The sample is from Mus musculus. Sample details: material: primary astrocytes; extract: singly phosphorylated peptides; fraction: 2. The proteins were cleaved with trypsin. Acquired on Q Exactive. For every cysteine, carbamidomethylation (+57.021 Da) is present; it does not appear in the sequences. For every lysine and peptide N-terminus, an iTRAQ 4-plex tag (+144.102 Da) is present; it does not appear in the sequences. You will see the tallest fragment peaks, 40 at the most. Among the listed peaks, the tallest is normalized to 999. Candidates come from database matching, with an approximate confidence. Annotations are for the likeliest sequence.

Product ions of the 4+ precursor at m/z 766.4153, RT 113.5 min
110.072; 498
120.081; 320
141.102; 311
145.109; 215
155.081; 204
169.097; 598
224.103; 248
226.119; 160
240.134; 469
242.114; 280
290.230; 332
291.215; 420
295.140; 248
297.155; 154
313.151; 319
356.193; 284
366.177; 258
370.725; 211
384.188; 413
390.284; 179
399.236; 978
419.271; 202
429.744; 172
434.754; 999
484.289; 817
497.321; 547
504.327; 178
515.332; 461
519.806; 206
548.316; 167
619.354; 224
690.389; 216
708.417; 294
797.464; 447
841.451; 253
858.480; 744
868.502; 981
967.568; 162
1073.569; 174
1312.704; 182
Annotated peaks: [(145.109, "cleaved tag"), (224.103, "PGS-H2O internal"), (226.119, "PAG internal"), (240.134, "AAP internal"), (242.114, "PGS internal"), (291.215, "y1"), (297.155, "AAPG internal"), (313.151, "APGS internal"), (384.188, "PGSAA internal"), (497.321, "b4-H2O"), (515.332, "b4"), (797.464, "b8"), (841.451, "y7-H2O"), (868.502, "b9"), (967.568, "b10")]
Putative IDs:
  LASVPAGGAVAVSAAPGSAAPAAGSAPAAAEEK (tentative, 60%)
Observed mass: 3061.632 Da